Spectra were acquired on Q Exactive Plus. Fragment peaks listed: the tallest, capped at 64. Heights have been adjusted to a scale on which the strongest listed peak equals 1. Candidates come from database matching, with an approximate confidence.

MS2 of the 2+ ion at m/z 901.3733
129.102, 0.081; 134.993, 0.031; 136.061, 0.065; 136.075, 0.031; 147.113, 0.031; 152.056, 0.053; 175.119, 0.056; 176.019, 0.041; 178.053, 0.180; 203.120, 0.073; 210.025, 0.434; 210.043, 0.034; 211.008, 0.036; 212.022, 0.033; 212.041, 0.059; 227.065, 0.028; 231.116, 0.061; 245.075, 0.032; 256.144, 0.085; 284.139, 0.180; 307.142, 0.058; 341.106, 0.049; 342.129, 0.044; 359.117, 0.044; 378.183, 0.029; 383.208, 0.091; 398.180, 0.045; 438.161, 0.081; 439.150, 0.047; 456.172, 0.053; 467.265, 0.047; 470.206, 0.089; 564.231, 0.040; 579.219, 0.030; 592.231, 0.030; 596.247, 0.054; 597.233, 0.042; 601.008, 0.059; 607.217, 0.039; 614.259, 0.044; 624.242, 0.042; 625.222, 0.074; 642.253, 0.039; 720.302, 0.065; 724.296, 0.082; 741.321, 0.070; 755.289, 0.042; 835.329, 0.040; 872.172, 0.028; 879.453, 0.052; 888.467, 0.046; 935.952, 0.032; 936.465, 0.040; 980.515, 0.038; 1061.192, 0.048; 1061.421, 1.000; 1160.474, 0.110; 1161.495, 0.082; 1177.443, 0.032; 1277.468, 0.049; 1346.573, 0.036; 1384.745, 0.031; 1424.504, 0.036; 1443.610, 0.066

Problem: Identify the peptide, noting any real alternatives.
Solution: EDNPWVPEDSYYC(+57.02)K
Confidence: firm, 99%

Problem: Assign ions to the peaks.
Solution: 129.102 y1-H2O | 136.075 imm(Y) | 147.113 y1 | 227.065 b2-H2O | 245.075 b2 | 256.144 int PW-CO | 284.139 int PW | 307.142 y2 | 341.106 b3-H2O | 342.129 int PED | 359.117 b3 | 383.208 int PWV | 398.180 int NPW | 438.161 b4-H2O | 439.150 b4-NH3 | 456.172 b4 | 470.206 y3 | 592.231 int PEDSY | 614.259 a5 | 624.242 b5-H2O | 625.222 b5-NH3 | 642.253 b5 | 720.302 y5 | 724.296 b6-NH3 | 741.321 b6 | 755.289 int PEDSYY | 835.329 y6 | 1061.421 y8 | 1160.474 y9 | 1161.495 y9 isotope | 1346.573 y10 | 1443.610 y11

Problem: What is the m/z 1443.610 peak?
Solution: Peak m/z 1443.610 -> y11: the last 11 residues (PWVPEDSYYCK), charge 1+.

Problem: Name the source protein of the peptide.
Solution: Mediator of RNA polymerase II transcription subunit 23 (Med23, Q80YQ2), residues 1057 to 1070.